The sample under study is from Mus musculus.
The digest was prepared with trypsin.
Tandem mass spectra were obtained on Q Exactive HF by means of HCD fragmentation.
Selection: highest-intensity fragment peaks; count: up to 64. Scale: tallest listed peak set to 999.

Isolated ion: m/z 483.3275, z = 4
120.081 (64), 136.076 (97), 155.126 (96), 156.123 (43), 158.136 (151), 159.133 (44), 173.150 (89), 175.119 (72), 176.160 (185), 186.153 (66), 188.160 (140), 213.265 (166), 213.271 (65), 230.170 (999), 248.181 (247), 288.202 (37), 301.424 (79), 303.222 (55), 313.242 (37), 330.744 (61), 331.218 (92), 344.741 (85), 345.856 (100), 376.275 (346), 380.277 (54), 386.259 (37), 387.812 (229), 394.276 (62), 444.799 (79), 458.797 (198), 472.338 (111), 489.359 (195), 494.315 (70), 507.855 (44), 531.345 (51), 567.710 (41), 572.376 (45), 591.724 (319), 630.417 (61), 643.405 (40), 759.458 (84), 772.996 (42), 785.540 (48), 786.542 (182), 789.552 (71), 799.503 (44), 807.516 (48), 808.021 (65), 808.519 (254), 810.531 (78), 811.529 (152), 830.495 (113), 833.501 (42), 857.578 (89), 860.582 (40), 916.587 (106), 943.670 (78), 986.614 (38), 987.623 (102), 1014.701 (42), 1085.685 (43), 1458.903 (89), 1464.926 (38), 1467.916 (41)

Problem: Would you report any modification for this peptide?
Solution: Yes, the peptide has a TMT 6/10/11-plex tag on the N-terminus, a TMT 6/10/11-plex tag on K2, a TMT 6/10/11-plex tag on K7 and a TMT 6/10/11-plex tag on K9.

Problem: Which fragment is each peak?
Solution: y(1) = 376.275, y(2) = 489.359, y(4) = 943.670, y(4)^2+ = 472.338, y(5) = 1014.701, y(5)^2+ = 507.855, y(6)^2+ = 572.376, b(1) = 331.218, b(2)^2+ = 344.741, b(3)^2+ = 394.276, b(4) = 916.587, b(4)^2+ = 458.797, b(5) = 987.623, b(5)^2+ = 494.315, a(1) = 303.222, whole tag = 230.170

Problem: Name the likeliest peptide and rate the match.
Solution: [+229.1629]-TK[+229.1629]VEAPK[+229.1629]LK[+229.1629] 99%